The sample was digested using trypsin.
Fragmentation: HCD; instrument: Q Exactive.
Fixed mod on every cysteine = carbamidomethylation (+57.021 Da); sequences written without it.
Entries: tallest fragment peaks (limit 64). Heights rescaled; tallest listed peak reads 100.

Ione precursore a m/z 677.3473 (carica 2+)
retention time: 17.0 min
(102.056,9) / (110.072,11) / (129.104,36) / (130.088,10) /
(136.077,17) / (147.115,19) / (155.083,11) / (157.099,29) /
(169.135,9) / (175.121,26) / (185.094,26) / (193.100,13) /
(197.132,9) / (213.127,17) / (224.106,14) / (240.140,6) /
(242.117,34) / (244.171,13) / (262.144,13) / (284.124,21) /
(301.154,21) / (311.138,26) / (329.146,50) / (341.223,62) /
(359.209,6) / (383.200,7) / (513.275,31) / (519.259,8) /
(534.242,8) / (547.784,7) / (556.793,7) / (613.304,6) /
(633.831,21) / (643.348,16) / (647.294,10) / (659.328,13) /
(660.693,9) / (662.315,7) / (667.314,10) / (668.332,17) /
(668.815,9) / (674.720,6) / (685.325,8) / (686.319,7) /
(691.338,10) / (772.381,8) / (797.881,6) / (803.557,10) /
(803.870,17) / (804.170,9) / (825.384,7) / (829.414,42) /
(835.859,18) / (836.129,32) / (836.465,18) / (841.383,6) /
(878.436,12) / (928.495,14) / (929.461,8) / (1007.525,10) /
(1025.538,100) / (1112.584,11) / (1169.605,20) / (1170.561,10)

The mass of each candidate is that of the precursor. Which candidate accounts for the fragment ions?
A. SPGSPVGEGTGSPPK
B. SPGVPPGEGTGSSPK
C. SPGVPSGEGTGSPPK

The answer is A. Totals of matched b and y ions: 12 for A, 5 for B and 9 for C.

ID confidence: 99%
Peaks accounted for: y1 at 147.115, y2 at 244.171, y3 at 341.223, y7 at 643.348, y8 at 772.381, y9 at 829.414, y10 at 928.495, y11 at 1025.538, y11++ at 513.275, y12 at 1112.584, y12++ at 556.793, y13 at 1169.605, y14++ at 633.831, b2 at 185.094, b3 at 242.117, b4 at 329.146, y1-H2O at 129.104, y1-NH3 at 130.088, y11-H2O at 1007.525, y12-H2O++ at 547.784, b3-H2O at 224.106, b4-H2O at 311.138, a2 at 157.099, a4 at 301.154, parent-H2O++ at 668.332, int(PG) at 155.083, int(PV-CO) at 169.135, int(PV) at 197.132, int(PVGE) at 383.200, Imm-E at 102.056